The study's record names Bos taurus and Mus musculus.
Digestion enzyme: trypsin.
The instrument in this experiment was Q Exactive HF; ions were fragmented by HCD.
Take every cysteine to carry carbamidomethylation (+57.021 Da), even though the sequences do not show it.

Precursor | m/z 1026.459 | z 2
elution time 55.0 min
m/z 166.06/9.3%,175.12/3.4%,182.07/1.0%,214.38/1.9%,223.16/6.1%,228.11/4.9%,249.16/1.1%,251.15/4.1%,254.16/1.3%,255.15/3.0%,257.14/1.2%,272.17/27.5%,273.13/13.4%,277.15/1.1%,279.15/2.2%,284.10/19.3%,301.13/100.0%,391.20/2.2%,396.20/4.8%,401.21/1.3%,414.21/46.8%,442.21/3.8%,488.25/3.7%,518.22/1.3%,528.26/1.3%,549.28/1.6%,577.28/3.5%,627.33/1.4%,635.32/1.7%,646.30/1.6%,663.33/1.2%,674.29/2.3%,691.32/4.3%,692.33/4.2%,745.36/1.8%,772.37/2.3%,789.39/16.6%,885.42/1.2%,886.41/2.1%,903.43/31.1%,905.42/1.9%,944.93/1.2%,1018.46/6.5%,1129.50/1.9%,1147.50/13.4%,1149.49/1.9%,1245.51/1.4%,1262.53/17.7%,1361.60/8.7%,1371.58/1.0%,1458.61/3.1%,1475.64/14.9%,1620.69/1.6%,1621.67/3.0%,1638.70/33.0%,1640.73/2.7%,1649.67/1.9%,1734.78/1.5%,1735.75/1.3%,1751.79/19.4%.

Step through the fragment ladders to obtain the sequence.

The precursor has m/z 1026.459 and charge 2+, which gives a neutral mass of 2050.903 Da.

y series, reading in from the C-terminus, initial value water plus a proton (19.018):
y1 175.12: +156.10 = R
y2 272.17: +97.05 = P
y3 401.21: +129.04 = E
y4 488.25: +87.04 = S
y5 635.32: +147.07 = F
y6 692.33: +57.01 = G
y7 789.39: +97.06 = P
y8 903.43: +114.04 = N
y9 1018.46: +115.03 = D
y10 1147.50: +129.04 = E
y11 1262.53: +115.03 = D
y12 1361.60: +99.07 = V
y13 1475.64: +114.04 = N
y14 1638.70: +163.06 = Y
y15 1751.79: +113.09 = L/I
Beyond the last y ion, up to the whole peptide (MH+): 300.12 = a gap that fits H + Y, or N + W (order open)

Take a proton (1.007) as the start and read the b series from the N-terminus:
b2 301.13: +300.12 = a gap that fits H + Y, or N + W (order open)
b3 414.21: +113.08 = L/I
b4 577.28: +163.07 = Y
b5 691.32: +114.04 = N
b ion 1149.49: +458.17 = an unread stretch

Sequence with mass gaps: <300.12>LYNVDEDNPGFSEPR. Mass does not tell L from I, so L stands for either.

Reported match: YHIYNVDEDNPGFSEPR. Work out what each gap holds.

The gap of 300.12 is YH, calculated 300.122.
Total: 2050.902 Da calculated, 2050.903 Da from the precursor.

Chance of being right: 99%
Ion assignments: 175.12 (y1+), 223.16 (int(HI-CO)), 249.16 (int(IY-CO)), 251.15 (int(HI)), 254.16 (y2-H2O+), 255.15 (y2-NH3+), 272.17 (y2+), 273.13 (a2+), 277.15 (int(IY)), 301.13 (b2+), 391.20 (int(IYN)), 396.20 (b3-H2O+), 401.21 (y3+), 414.21 (b3+), 488.25 (y4+), 518.22 (int(PGFSE)), 528.26 (int(HIYN)), 549.28 (a4+), 577.28 (b4+), 635.32 (y5+), 663.33 (a5+), 674.29 (b5-NH3+), 691.32 (b5+), 692.33 (y6+), 789.39 (y7+), 885.42 (y8-H2O+), 886.41 (y8-NH3+), 903.43 (y8+), 944.93 (y16++), 1018.46 (y9+), 1129.50 (y10-H2O+), 1147.50 (y10+), 1149.49 (b9+), 1245.51 (b10-H2O+), 1262.53 (y11+), 1361.60 (y12+), 1458.61 (y13-NH3+), 1475.64 (y13+), 1620.69 (y14-H2O+), 1621.67 (y14-NH3+), 1638.70 (y14+), 1734.78 (y15-NH3+), 1751.79 (y15+)